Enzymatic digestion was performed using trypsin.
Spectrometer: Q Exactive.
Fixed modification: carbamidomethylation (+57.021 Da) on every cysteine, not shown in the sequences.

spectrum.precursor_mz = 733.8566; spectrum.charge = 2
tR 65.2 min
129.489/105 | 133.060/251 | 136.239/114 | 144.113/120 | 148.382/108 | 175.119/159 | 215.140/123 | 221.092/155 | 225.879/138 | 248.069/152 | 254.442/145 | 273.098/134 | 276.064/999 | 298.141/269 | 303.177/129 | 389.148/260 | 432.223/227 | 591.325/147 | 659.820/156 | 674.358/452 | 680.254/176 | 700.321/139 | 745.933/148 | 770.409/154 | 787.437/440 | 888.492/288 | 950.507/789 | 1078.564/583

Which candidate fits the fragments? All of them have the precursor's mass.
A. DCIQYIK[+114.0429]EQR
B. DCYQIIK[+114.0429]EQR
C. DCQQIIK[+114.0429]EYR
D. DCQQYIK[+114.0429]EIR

A - DCIQYIK[+114.0429]EQR.

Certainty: secure
Annotation:
y1 175.119
y2 303.177
y3 432.223
y4 674.358
y5 787.437
y6 950.507
y7 1078.564
b2 276.064
b3 389.148
y5-NH3 770.409
a2 248.069